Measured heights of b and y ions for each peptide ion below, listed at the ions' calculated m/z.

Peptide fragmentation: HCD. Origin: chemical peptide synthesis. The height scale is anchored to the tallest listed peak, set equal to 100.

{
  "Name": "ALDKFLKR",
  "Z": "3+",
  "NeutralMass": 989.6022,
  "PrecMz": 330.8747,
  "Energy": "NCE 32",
  "mass": [175.119, 185.128, 282.187, 303.214, 346.234, 403.748, 416.298, 460.290, 563.366, 691.461, 806.488],
  "relInt": [59, 3, 3, 16, 15, 13, 44, 5, 100, 18, 14],
  "annotation": ["y1", "b2", "y4²⁺", "y2", "y5²⁺", "y6²⁺", "y3", "y7²⁺", "y4", "y5", "y6"]
}

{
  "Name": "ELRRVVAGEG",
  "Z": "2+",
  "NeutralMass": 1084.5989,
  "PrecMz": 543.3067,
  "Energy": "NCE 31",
  "mass": [205.082, 262.103, 327.706, 333.140, 377.240, 399.235, 412.759, 422.243, 441.269, 478.785, 505.791, 687.378],
  "relInt": [4, 7, 1, 6, 5, 1, 5, 3, 5, 100, 34, 3],
  "annotation": ["y2", "y3", "b5²⁺", "y4", "b6²⁺", "b3", "b7²⁺", "y8²⁺", "b8²⁺", "y9²⁺", "b9²⁺", "y7"]
}

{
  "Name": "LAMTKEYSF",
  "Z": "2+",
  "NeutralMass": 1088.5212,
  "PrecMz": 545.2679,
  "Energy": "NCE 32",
  "mass": [166.086, 185.128, 253.118, 453.207, 673.319, 674.354, 774.367, 837.417, 905.407, 976.444],
  "relInt": [68, 100, 40, 8, 45, 24, 71, 12, 84, 55],
  "annotation": ["y1", "b2", "y2", "y7²⁺", "y5", "b6", "y6", "b7", "y7", "y8"]
}

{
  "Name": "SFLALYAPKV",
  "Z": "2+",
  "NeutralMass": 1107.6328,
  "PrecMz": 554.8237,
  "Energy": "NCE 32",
  "mass": [235.108, 246.181, 343.234, 345.713, 348.192, 414.271, 419.229, 532.313, 577.334, 690.419, 761.456, 874.540],
  "relInt": [83, 11, 100, 2, 43, 25, 20, 4, 19, 17, 31, 25],
  "annotation": ["b2", "y2", "y3", "y6²⁺", "b3", "y4", "b4", "b5", "y5", "y6", "y7", "y8"]
}

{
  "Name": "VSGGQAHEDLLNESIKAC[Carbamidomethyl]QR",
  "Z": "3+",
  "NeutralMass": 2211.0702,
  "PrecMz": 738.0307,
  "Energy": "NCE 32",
  "mass": [175.119, 187.108, 301.151, 303.178, 331.674, 388.216, 429.209, 431.732, 463.208, 496.253, 500.246, 534.245, 553.275, 609.817, 611.297, 637.305, 662.340, 666.359, 675.818, 719.334, 723.872, 766.348, 775.424, 788.393, 856.923, 862.456, 881.375, 892.441, 956.471, 991.499, 994.459, 1013.492, 1057.008, 1105.542, 1107.543, 1218.626, 1221.586, 1350.628, 1446.737],
  "relInt": [14, 14, 5, 9, 27, 9, 5, 27, 23, 14, 5, 82, 27, 14, 9, 14, 100, 18, 5, 9, 18, 9, 32, 36, 68, 45, 18, 41, 5, 18, 32, 32, 32, 36, 27, 9, 9, 9, 5],
  "annotation": ["y1", "b2", "b4", "y2", "y5²⁺", "y6²⁺", "b5", "y7²⁺", "y3", "y8²⁺", "b6", "y4", "y9²⁺", "y10²⁺", "b12²⁺", "b7", "y5", "y11²⁺", "b13²⁺", "b14²⁺", "y12²⁺", "b8", "y6", "y13²⁺", "y14²⁺", "y7", "b9", "y15²⁺", "y16²⁺", "y8", "b10", "y18²⁺", "y19²⁺", "y9", "b11", "y10", "b12", "b13", "y12"]
}

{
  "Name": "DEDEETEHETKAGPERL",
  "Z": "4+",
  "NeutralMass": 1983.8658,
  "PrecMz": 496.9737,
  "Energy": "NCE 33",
  "mass": [132.102, 245.077, 257.653, 286.164, 288.203, 321.682, 360.104, 379.872, 385.730, 422.886, 436.253, 456.569, 499.583, 500.775, 514.298, 542.597, 569.304, 571.320, 580.939, 608.218, 633.826, 642.357, 684.349, 748.871, 770.452, 813.392, 871.500, 1000.542],
  "relInt": [11, 100, 15, 7, 6, 4, 7, 18, 8, 4, 18, 38, 23, 10, 20, 16, 40, 48, 71, 3, 14, 41, 39, 35, 4, 3, 5, 3],
  "annotation": ["y1", "b2", "y4²⁺", "y5²⁺", "y2", "y6²⁺", "b3", "y10³⁺", "y7²⁺", "y11³⁺", "y8²⁺", "y12³⁺", "y13³⁺", "y9²⁺", "y4", "y14³⁺", "y10²⁺", "y5", "y15³⁺", "b10²⁺", "y11²⁺", "y6", "y12²⁺", "y13²⁺", "y7", "y14²⁺", "y8", "y9"]
}

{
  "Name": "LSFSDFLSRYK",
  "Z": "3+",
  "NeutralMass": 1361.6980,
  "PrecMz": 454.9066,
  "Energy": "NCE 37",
  "mass": [147.113, 201.123, 310.176, 333.700, 348.192, 407.235, 435.224, 464.748, 466.277, 508.264, 550.251, 553.309, 581.798, 625.314, 666.393, 813.462, 928.489, 1015.521],
  "relInt": [9, 21, 12, 3, 2, 16, 2, 6, 13, 15, 2, 100, 4, 2, 83, 86, 46, 82],
  "annotation": ["y1", "b2", "y2", "y5²⁺", "b3", "y6²⁺", "b4", "y7²⁺", "y3", "y8²⁺", "b5", "y4", "y9²⁺", "y10²⁺", "y5", "y6", "y7", "y8"]
}

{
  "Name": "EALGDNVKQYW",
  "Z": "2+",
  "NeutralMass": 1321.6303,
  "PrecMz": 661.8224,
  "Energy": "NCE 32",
  "mass": [201.087, 205.097, 314.171, 368.160, 486.219, 496.219, 561.783, 600.262, 624.314, 699.331, 723.382, 827.426, 837.425, 952.452, 955.484, 1009.474, 1118.548, 1122.558, 1193.595],
  "relInt": [100, 87, 8, 42, 5, 6, 5, 5, 72, 14, 9, 8, 11, 10, 27, 43, 11, 9, 2],
  "annotation": ["b2", "y1", "b3", "y2", "b5", "y3", "y9²⁺", "b6", "y4", "b7", "y5", "b8", "y6", "y7", "b9", "y8", "b10", "y9", "y10"]
}

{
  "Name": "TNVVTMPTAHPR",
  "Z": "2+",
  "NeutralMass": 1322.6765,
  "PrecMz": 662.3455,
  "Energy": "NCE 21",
  "mass": [216.098, 272.172, 315.166, 414.235, 505.266, 515.282, 554.800, 611.822, 646.323, 678.368, 809.409, 910.456, 1009.525, 1052.519, 1108.593],
  "relInt": [33, 18, 47, 24, 15, 15, 21, 10, 15, 100, 28, 68, 42, 12, 10],
  "annotation": ["b2", "y2", "b3", "b4", "y9²⁺", "b5", "y10²⁺", "y11²⁺", "b6", "y6", "y7", "y8", "y9", "b10", "y10"]
}

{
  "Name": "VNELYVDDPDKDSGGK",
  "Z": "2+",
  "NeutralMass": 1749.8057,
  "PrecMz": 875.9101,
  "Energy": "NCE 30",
  "mass": [147.113, 204.134, 214.119, 261.156, 343.161, 348.188, 456.245, 463.215, 517.225, 566.759, 591.310, 619.309, 648.291, 704.833, 706.337, 718.377, 769.354, 803.389, 826.376, 833.404, 918.416, 948.431, 1033.443, 1132.512, 1295.575, 1403.633, 1408.659, 1537.702],
  "relInt": [5, 7, 38, 6, 100, 30, 28, 11, 2, 3, 27, 19, 19, 16, 1, 5, 16, 83, 14, 4, 27, 6, 51, 53, 53, 6, 10, 4],
  "annotation": ["y1", "y2", "b2", "y3", "b3", "y4", "b4", "y5", "y10²⁺", "y11²⁺", "y6", "b5", "y12²⁺", "y13²⁺", "y7", "b6", "y14²⁺", "y8", "y15²⁺", "b7", "y9", "b8", "y10", "y11", "y12", "b12", "y13", "y14"]
}

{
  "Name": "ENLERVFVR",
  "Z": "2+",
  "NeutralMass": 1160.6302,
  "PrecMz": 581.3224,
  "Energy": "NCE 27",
  "mass": [175.119, 244.093, 274.187, 338.716, 357.177, 403.238, 421.256, 459.780, 516.801, 520.324, 642.321, 676.425, 741.389, 888.457, 987.526],
  "relInt": [71, 14, 7, 57, 4, 7, 18, 11, 100, 18, 7, 4, 7, 11, 61],
  "annotation": ["y1", "b2", "y2", "y5²⁺", "b3", "y6²⁺", "y3", "y7²⁺", "y8²⁺", "y4", "b5", "y5", "b6", "b7", "b8"]
}

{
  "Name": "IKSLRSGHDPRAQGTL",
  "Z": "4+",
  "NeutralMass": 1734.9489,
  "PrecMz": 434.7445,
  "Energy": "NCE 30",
  "mass": [132.102, 229.150, 233.150, 242.186, 293.843, 329.218, 332.186, 371.714, 432.225, 440.262, 482.936, 489.267, 497.775, 498.931, 501.943, 535.625, 541.629, 723.900, 742.421, 752.411, 994.543],
  "relInt": [85, 2, 17, 17, 5, 3, 10, 7, 4, 15, 30, 14, 100, 2, 48, 26, 4, 8, 8, 29, 13],
  "annotation": ["y1", "b6³⁺", "y2", "b2", "b8³⁺", "b3", "b9³⁺", "y7²⁺", "y12³⁺", "b8²⁺", "b13³⁺", "y5", "b9²⁺", "y14³⁺", "b14³⁺", "b15³⁺", "y15³⁺", "b13²⁺", "y7", "b14²⁺", "b9"]
}

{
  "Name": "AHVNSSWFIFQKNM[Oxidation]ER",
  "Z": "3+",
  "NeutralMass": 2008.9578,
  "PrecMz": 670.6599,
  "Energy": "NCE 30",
  "mass": [175.119, 209.103, 308.172, 347.171, 411.200, 422.215, 451.197, 465.217, 484.735, 509.247, 541.277, 565.240, 596.279, 614.811, 659.322, 693.335, 707.850, 751.366, 782.358, 794.882, 821.393, 851.904, 901.438, 929.426, 968.462, 1042.510, 1081.546, 1189.579, 1228.614],
  "relInt": [7, 100, 28, 4, 2, 4, 3, 3, 13, 3, 7, 16, 6, 6, 7, 21, 5, 5, 16, 8, 21, 35, 58, 23, 31, 10, 10, 1, 7],
  "annotation": ["y1", "b2", "b3", "y5²⁺", "y6²⁺", "b4", "y3", "b8²⁺", "y7²⁺", "b5", "y8²⁺", "y4", "b6", "y9²⁺", "b11²⁺", "y5", "y10²⁺", "y11²⁺", "b7", "y12²⁺", "y6", "y13²⁺", "y14²⁺", "b8", "y7", "b9", "y8", "b10", "y9"]
}